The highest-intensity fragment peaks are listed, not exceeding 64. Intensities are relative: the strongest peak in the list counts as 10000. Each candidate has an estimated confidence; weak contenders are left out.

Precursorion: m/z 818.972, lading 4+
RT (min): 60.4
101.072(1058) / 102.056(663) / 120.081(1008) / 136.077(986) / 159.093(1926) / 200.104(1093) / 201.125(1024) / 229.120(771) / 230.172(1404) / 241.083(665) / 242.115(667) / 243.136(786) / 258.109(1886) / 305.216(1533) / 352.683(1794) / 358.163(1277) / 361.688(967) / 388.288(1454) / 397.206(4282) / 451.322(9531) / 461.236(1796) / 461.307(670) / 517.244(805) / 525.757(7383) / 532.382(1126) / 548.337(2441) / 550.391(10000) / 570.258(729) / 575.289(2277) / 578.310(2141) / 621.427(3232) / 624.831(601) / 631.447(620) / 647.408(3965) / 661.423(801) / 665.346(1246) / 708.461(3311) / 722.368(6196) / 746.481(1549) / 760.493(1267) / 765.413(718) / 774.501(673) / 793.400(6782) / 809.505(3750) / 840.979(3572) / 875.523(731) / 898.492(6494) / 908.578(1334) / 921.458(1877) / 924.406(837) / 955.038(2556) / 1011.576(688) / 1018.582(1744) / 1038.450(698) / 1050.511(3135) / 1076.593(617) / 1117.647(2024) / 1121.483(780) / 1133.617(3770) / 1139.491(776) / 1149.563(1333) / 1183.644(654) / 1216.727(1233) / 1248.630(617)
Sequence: (tmtpro)-GTDSGAQEVVK(tmtpro)DILEDVVTSAVK(tmtpro) (0.99)
Elemental formula: C124[13C]21H245N29[15N]6O48; Theoretical neutral mass: 3271.8333 Da; Explained intensity: 70%; Backbone bonds with an ion: 19 of 22; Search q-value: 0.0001; Protein: Brefeldin A-inhibited guanine nucleotide-exchange protein 2 (Arfgef2, A2A5R2); Precursor neutral mass: 3271.859 Da; Order not fixed by the main ion series: G1-D3, E15-D16
Interpreted peaks:
101.072: imm. Q
102.056: imm. E
200.104: int(AQ)
201.125: int(VT)
229.120: int(EV)
243.136: int(LE)
258.109: int(QE)
305.216: cleaved tag
358.163: int(LED)
451.322: y_1
532.382: y_2-H2O
548.337: int(K(tmtpro)D)
550.391: y_2
578.310: b_3
621.427: y_3
631.447: int(VVK(tmtpro))
647.408: int(VK(tmtpro)D)
661.423: int(K(tmtpro)DI)
665.346: b_4
708.461: y_4
722.368: b_5
746.481: int(VVK(tmtpro)D)
760.493: int(EVVK(tmtpro))
765.413: a_6
793.400: b_6
809.505: y_5
840.979: b_11²⁺
898.492: b_12²⁺
908.578: y_6
921.458: b_7
955.038: b_13²⁺
1011.576: b_14²⁺
1050.511: b_8
1133.617: b_16²⁺
1149.563: b_9
1248.630: b_10

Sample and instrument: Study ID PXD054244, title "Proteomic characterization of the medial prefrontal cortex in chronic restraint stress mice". The sample was sourced from Mus musculus. The sample: material: medial prefrontal cortex. The peptides come from proteins digested with trypsin. Acquisition instrument: Orbitrap Fusion Lumos.